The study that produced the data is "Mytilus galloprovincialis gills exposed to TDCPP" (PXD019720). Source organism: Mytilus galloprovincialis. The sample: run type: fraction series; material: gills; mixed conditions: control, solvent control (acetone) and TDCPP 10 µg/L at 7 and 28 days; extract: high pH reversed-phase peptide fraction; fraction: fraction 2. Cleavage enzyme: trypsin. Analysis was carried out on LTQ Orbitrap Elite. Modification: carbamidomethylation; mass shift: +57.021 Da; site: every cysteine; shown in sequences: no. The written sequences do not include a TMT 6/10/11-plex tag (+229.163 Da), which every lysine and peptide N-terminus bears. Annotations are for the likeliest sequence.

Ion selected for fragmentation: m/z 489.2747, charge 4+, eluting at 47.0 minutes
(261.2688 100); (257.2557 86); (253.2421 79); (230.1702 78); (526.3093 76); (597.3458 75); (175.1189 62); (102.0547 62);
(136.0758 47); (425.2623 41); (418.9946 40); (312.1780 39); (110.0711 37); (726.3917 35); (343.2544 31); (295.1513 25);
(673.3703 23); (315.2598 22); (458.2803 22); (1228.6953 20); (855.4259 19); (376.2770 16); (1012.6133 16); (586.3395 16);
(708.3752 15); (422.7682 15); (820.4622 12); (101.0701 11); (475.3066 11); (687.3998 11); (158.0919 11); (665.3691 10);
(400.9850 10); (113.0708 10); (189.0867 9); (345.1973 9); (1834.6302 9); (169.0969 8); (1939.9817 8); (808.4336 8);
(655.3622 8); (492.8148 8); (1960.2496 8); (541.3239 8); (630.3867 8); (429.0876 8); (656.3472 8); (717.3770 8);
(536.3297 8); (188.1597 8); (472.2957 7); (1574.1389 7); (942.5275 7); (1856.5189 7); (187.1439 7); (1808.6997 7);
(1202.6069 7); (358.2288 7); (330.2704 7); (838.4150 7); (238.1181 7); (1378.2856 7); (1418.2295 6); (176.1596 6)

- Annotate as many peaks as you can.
  y1 +R at 175.12; y2 +H at 312.18; y3 +I at 425.26; y4 +T at 526.31; y5 +A at 597.35; y6 +E at 726.39; y7 +E at 855.43; b4++ at 422.77; b6 +PA at 1012.61; b8 +SE at 1228.70; y1-NH3 at 158.09; y2-NH3 at 295.15; y6-H2O at 708.38; b7-H2O++ at 541.32; immonium E at 102.05; immonium H at 110.07; cleaved tag at 230.17

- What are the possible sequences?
  EGKAPASEEATIHR
Probability: 99%

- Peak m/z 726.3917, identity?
  m/z 726.3917 = y6; the last 6 residues (EATIHR), charge 1+.

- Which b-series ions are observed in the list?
  b4, b6 and b8.